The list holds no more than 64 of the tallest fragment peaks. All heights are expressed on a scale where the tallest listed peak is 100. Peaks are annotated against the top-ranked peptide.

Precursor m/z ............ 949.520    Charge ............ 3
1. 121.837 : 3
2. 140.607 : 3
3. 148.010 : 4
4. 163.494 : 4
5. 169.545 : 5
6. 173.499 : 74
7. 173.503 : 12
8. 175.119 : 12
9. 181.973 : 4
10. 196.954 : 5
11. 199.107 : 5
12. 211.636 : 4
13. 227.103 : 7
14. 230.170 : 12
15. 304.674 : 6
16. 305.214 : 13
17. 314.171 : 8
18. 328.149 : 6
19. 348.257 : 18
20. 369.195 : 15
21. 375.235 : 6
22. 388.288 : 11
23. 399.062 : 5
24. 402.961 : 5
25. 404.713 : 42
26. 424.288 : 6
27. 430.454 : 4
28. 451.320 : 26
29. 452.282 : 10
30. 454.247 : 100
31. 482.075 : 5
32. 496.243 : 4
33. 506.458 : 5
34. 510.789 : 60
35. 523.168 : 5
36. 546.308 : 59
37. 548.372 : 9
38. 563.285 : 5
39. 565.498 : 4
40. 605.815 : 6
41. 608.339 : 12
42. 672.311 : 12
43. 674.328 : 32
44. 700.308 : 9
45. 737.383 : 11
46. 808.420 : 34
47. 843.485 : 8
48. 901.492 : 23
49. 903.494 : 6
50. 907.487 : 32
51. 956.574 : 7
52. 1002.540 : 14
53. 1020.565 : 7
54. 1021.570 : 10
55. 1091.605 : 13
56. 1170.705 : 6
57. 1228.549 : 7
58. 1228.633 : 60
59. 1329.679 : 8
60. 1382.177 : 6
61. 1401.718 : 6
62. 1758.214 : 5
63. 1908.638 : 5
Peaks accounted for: 1228.633 -> y11; 808.420 -> b5; 907.487 -> b6; 901.492 -> y8; 1002.540 -> y9; 1091.605 -> b8; 305.214 -> intact tag; 175.119 -> y1; 608.339 -> b3; 737.383 -> b4; 1329.679 -> y12; 314.171 -> internal-LEA; 843.485 -> b6-CH4SO; 1020.565 -> b7; 956.574 -> b7-CH4SO; 605.815 -> y11-H2O 2+; 328.149 -> internal-TPE; 375.235 -> y3; 496.243 -> internal-PETPA
Interpretation: [+304.2071]-M[+15.9949]GVEAVLALLEATPETPAC[+57.0215]VVSLR [0.90]
Mods: a TMTpro tag on the N-terminus, oxidation on M1 and carbamidomethylation on C19
Elemental formula: C118[13C]7H213N29[15N]2O39S2
Backbone bonds with an ion: 12 of 23
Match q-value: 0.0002
Source protein: ATP-dependent 6-phosphofructokinase, platelet type (Pfkp, P47860)
Residues: 325-348
Taxon: Rattus norvegicus
Precursor neutral mass: 2845.538 Da
Residues the ladder does not order: M1-V3, L9-A12, P14-E15, P17-V21, S22-L23

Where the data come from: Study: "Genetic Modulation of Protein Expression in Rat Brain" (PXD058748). The origin of the sample is Rattus norvegicus. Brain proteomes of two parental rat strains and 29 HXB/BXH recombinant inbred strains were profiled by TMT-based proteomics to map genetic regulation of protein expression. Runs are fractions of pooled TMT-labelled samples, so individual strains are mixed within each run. The digesting enzyme was trypsin. How were the spectra acquired? On Orbitrap Fusion, using HCD.